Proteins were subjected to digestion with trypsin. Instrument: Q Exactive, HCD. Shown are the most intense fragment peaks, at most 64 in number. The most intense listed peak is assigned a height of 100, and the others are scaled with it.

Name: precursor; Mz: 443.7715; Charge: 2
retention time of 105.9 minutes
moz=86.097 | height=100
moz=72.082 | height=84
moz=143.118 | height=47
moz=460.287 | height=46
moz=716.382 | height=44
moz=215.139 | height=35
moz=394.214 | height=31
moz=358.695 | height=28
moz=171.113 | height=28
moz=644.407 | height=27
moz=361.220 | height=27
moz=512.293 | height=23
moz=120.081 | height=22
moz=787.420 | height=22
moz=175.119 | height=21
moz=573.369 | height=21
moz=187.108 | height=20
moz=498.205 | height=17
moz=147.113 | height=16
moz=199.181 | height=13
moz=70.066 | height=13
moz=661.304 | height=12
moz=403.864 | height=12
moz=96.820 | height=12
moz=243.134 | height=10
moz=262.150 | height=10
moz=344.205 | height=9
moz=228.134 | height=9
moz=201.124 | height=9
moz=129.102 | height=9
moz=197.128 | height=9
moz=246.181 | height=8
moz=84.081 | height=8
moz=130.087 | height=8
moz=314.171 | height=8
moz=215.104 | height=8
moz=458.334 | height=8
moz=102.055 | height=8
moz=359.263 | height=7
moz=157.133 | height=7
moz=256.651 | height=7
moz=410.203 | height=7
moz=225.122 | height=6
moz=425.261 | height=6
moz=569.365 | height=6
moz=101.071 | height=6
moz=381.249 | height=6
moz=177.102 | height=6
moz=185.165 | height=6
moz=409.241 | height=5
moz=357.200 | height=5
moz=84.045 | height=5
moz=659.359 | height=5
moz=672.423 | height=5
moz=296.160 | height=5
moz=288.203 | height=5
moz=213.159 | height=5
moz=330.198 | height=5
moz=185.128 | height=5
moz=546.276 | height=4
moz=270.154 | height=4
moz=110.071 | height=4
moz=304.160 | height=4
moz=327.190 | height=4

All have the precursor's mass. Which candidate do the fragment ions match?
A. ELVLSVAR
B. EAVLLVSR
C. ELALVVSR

Best fit: C
Match counts for b and y ions: 3 for A, 3 for B and 8 for C.

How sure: near certain
Peaks accounted for:
imm(V)	72.08
imm(E-H2O)	84.05
imm(L/I)	86.10
a1	102.06
int LA-CO	157.13
y1	175.12
int LA	185.13
int LV-CO	185.17
int VS	187.11
int LV	213.16
a2	215.14
b2-H2O	225.12
b2	243.13
y2	262.15
b3-H2O	296.16
b3	314.17
y3	361.22
b4-H2O	409.24
y4	460.29
y5	573.37
y6	644.41